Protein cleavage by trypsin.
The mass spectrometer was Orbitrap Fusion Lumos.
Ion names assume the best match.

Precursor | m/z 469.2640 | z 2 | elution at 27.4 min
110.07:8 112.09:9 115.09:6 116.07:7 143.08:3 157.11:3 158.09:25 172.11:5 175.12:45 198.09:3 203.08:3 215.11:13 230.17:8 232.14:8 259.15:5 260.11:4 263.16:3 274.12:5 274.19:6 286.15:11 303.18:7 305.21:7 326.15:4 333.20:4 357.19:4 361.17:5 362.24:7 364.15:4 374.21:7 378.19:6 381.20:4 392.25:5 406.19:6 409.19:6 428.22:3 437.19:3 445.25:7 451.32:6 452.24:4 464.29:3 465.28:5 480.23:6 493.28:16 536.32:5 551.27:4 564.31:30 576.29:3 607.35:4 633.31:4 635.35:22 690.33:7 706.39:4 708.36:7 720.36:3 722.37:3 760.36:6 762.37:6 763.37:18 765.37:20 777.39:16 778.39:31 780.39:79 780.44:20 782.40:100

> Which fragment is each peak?
175.12: y1
564.31: b3
158.09: y1-17
635.35: b4
493.28: b2
215.11: y2-17
286.15: y3-17
112.09: Imm-R-17
232.14: y2
305.21: tag ion
362.24: b1
303.18: y3
374.21: y4
445.25: y5
536.32: a3
274.12: int. MAA
465.28: a2
357.19: y4-17
607.35: a4
706.39: b5
157.11: y1-18
428.22: y5-17
576.29: y6

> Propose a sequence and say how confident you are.
* (tmtpro)-GMAAAGR (firm)

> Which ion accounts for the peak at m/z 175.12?
The ion observed at m/z 175.12 is y1. It represents the last residue (R), charge 1+.

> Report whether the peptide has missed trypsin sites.
None.